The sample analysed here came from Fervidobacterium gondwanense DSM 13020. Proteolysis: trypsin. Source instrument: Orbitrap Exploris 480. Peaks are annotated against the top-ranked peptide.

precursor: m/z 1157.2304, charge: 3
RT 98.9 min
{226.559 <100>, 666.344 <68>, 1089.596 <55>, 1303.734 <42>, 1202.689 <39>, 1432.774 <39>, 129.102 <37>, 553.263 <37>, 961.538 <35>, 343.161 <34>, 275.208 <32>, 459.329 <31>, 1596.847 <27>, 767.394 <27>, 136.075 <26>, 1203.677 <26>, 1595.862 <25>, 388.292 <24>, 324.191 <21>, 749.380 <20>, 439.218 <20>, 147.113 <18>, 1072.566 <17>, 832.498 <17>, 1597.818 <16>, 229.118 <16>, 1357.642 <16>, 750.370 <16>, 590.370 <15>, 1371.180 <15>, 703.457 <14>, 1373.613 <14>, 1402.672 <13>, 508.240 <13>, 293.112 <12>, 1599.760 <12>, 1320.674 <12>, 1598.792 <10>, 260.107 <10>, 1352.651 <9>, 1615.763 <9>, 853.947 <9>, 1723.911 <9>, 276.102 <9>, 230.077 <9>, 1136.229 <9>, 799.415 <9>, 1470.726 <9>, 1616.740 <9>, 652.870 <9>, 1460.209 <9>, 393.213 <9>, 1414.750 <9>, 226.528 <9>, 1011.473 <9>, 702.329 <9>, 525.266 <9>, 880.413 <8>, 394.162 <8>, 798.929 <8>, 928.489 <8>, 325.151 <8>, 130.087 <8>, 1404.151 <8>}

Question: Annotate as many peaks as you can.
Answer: 147.113: y1; 275.208: y2; 388.292: y3; 459.329: y4; 590.370: y5; 703.457: y6; 832.498: y7; 961.538: y8; 1089.596: y9; 1202.689: y10; 1303.734: y11; 1432.774: y12; 1723.911: y14; 1402.672: y23^2; 324.191: b3; 439.218: b4; 553.263: b5; 666.344: b6; 767.394: b7; 1357.642: b12; 1470.726: b13; 1599.760: b14; 129.102: y1-H2O; 130.087: y1-NH3; 1072.566: y9-NH3; 1414.750: y12-H2O; 853.947: y14-NH3^2; 749.380: b7-H2O; 750.370: b7-NH3; 880.413: b8-H2O; 525.266: a5; 229.118: int. LD; 230.077: int. DN; 276.102: int. M[Oxidation]Q; 293.112: int. YE; 343.161: int. LDN; 394.162: int. YET; 136.075: Y immonium

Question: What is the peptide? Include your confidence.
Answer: [Gln->pyro-Glu]-QVLDNLTMEKSDLEM[Oxidation]QYETLQEELMALKK
Confidence: 0.98

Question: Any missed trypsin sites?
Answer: Yes, 2: after K10 and K28.

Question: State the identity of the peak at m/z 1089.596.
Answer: m/z 1089.596: y9, the last 9 residues (QEELMALKK), charge 1+.